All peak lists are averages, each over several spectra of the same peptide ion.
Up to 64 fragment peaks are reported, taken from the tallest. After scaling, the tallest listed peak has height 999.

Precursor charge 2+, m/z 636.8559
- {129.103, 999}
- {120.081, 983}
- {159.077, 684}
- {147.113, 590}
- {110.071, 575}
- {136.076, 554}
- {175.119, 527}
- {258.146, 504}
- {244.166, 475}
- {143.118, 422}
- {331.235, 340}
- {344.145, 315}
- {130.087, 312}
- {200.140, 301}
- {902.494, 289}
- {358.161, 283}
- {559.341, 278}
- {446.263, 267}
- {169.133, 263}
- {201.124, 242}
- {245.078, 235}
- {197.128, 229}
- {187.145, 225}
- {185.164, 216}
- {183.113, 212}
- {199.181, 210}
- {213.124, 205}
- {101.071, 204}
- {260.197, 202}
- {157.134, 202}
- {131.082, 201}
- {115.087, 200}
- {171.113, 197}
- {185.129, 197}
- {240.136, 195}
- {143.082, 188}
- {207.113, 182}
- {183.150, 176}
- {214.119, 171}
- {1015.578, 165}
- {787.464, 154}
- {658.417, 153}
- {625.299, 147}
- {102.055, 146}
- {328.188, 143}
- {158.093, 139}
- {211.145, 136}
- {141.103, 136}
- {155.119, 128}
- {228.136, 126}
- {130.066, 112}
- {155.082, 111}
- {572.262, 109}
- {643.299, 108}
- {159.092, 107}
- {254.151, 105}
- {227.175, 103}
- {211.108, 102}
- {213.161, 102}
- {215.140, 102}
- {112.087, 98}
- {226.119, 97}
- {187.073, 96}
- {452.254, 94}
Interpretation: TGVLDQ[Deamidated]VLDALK
Confidence in the match: 0.99
Modified residues: deamidation on Q6
Elemental formula: C56H97N13O20
Share of listed intensity explained: 38%
Backbone bonds with an ion: 10 of 11
Species: Escherichia coli
Order not fixed by the main ion series: T1-G2
Annotated peaks: {"y1-H2O+": 129.103, "y1-NH3+": 130.087, "a2+": 131.082, "y1+": 147.113, "b2+": 159.077, "b3-H2O+": 240.136, "b3+": 258.146, "y2+": 260.197, "int. VLD": 328.188, "y3+": 331.235, "int. DQ[Deamidated]V": 344.145, "int. LDQ[Deamidated]": 358.161, "y4+": 446.263, "y5+": 559.341, "y6+": 658.417, "y7+": 787.464, "y8+": 902.494, "y9+": 1015.578}

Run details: The biological material was derived from Escherichia coli. Dissociation method: HCD.